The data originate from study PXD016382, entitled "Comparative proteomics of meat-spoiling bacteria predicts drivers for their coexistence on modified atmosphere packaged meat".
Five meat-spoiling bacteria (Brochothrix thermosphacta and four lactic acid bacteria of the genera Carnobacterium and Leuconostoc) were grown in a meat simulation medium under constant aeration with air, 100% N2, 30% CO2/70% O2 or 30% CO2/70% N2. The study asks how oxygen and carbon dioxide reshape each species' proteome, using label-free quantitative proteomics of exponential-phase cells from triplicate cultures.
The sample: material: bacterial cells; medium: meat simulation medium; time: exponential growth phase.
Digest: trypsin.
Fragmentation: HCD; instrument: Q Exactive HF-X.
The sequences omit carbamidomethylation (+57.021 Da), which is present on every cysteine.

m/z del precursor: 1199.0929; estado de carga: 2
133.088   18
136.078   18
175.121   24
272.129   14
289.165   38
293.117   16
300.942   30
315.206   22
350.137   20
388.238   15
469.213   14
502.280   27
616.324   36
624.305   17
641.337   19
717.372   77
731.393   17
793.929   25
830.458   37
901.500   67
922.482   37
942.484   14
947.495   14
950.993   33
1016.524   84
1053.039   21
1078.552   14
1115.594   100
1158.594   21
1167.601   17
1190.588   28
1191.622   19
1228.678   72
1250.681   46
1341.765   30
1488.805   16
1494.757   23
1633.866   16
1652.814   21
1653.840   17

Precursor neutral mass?
Using (m/z − 1.00728) × 2, the mass is 2396.171 Da.

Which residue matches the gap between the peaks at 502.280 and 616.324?
They sit 114.044 apart, and that matches asparagine (N) (residue mass 114.043).

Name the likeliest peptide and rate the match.
* YEGFGPNGSM(ox)IIVDALTNNVNR (very high)

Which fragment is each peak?
1115.594 = y10, 1016.524 = y9, 717.372 = y6, 1228.678 = y11, 901.500 = y8, 289.165 = y2, 830.458 = y7, 922.482 = y17^2+, 616.324 = y5, 950.993 = y18^2+, 1341.765 = y12, 1190.588 = parent-NH3^2+, 502.280 = y4, 175.121 = y1, 1053.039 = y20^2+, 350.137 = b3, 136.078 = imm. Y, 1488.805 = y13, 293.117 = b2, 388.238 = y3, 942.484 = y18-NH3^2+

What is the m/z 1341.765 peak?
The ion at m/z 1341.765 is y12, corresponding to the last 12 residues (IIVDALTNNVNR), charge 1+.

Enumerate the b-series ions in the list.
b2 and b3.